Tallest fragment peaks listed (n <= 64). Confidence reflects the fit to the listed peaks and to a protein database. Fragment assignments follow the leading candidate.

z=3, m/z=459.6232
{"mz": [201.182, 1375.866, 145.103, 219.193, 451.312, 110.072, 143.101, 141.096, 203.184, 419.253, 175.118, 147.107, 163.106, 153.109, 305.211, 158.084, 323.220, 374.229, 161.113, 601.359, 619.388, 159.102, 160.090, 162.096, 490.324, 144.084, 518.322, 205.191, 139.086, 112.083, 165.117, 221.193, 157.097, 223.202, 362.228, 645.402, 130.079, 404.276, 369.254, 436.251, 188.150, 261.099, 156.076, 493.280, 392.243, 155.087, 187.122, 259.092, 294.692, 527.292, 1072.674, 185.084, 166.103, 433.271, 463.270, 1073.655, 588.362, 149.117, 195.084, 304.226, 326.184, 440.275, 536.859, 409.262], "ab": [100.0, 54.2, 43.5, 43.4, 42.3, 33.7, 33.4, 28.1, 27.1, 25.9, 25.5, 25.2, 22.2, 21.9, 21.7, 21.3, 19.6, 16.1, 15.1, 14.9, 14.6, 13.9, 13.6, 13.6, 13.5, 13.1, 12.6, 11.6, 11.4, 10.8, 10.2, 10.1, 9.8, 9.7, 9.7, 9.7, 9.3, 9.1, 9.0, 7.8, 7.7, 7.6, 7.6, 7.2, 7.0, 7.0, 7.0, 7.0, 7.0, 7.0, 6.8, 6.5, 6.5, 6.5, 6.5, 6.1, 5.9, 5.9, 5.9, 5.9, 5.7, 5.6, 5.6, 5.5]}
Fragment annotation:
mz,ion
110.072,Imm-H
294.692,y_2++
305.211,whole tag
362.228,b_1+
419.253,b_2+
451.312,y_1+
490.324,a_3+
518.322,b_3+
601.359,b_4-H2O+
645.402,y_3+
Best match: [iTRAQ8plex]-GGVTLGHK[iTRAQ8plex]
Assignment confidence: strong
Chemical formula: C47[13C]14H105N17[15N]2O16
Theoretical neutral mass: 1375.8397 Da
Cleavages seen: 6 of 7
Species: Homo sapiens
Neutral mass: 1375.848 Da
Order not shown by the fragments: T4-L5

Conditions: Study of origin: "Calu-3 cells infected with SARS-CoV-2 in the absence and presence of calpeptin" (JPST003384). Sample source (organism): Homo sapiens. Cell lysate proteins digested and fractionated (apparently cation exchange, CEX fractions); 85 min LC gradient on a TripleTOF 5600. Sample conditions: strain: Calu-3; material: cells. The digestion used trypsin. MS instrument: TripleTOF 5600.